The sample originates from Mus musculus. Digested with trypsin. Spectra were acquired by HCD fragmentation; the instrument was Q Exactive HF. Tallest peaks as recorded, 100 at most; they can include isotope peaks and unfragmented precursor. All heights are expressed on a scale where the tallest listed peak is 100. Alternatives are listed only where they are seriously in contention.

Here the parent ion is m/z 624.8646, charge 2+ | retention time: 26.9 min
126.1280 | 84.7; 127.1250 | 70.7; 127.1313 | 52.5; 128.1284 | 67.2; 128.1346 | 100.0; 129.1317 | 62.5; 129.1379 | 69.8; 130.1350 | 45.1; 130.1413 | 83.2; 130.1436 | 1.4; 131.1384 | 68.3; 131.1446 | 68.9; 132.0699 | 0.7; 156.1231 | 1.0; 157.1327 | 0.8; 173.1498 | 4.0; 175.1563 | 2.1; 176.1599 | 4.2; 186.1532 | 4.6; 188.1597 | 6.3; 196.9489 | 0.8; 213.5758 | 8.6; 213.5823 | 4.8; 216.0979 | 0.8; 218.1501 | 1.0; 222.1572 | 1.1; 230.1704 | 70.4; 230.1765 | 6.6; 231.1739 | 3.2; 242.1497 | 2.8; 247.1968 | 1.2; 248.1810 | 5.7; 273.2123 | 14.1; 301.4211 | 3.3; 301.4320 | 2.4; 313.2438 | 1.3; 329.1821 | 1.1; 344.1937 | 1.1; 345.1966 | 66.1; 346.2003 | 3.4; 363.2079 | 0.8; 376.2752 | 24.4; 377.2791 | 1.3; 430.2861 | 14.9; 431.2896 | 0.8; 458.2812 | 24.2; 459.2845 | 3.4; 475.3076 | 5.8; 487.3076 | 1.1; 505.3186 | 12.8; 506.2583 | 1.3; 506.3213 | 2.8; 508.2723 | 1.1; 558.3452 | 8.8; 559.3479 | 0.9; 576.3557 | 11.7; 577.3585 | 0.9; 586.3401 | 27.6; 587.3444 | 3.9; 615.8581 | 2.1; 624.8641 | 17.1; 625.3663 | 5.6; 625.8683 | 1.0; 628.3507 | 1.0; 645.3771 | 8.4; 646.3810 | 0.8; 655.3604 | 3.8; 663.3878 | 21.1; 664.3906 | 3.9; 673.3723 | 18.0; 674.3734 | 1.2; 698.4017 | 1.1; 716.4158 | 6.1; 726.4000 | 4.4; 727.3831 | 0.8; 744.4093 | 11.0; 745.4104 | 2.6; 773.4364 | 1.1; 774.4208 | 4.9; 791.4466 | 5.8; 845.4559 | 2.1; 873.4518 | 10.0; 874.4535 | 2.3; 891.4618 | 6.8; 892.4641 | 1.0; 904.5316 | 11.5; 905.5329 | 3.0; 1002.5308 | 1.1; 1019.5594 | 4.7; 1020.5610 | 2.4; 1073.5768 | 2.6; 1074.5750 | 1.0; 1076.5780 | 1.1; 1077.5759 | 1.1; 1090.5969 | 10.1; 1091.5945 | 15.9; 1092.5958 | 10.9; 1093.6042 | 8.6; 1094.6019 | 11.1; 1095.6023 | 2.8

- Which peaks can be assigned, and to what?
  376.2752 [y1 +K(tmt)]; 505.3186 [y2 +E]; 576.3557 [y3 +A]; 663.3878 [y4 +S]; 791.4466 [y5 +Q]; 904.5316 [y6 +L]; 345.1966 [b1 +(tmt)-D]; 458.2812 [b2 +L]; 586.3401 [b3 +Q]; 673.3723 [b4 +S]; 744.4093 [b5 +A]; 873.4518 [b6 +E]; 487.3076 [y2-H2O]; 645.3771 [y4-H2O]; 773.4364 [y5-H2O]; 774.4208 [y5-NH3]; 655.3604 [b4-H2O]; 726.4000 [b5-H2O]; 727.3831 [b5-NH3]; 430.2861 [a2]; 558.3452 [a3]; 716.4158 [a5]; 845.4559 [a6]; 615.8581 [precursor-H2O++]; 624.8641 [precursor++]; 216.0979 [internal QS]; 242.1497 [internal LQ]; 329.1821 [internal LQS]; 230.1704 [whole tag]; 126.1280 [reporter]; 127.1250 [reporter]; 127.1313 [reporter]; 128.1284 [reporter]; 128.1346 [reporter]; 129.1317 [reporter]; 129.1379 [reporter]; 130.1350 [reporter]; 130.1413 [reporter]; 130.1436 [reporter]; 131.1384 [reporter]; 131.1446 [reporter]; 231.1739 [whole tag isotope]; 346.2003 [b1 isotope]; 377.2791 [y1 isotope]; 431.2896 [a2 isotope]; 459.2845 [b2 isotope]; 506.3213 [y2 isotope]; 559.3479 [a3 isotope]; 577.3585 [y3 isotope]; 587.3444 [b3 isotope]; 625.3663 [precursor++ isotope]; 625.8683 [precursor++ 2nd isotope]; 646.3810 [y4-H2O isotope]; 664.3906 [y4 isotope]; 674.3734 [b4 isotope]; 745.4104 [b5 isotope]; 874.4535 [b6 isotope]; 905.5329 [y6 isotope]

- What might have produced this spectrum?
    (tmt)-DLQSAEK(tmt) (high)

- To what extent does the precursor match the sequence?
  The calculated value is m/z 624.8636, and the resulting error is +1.5 ppm.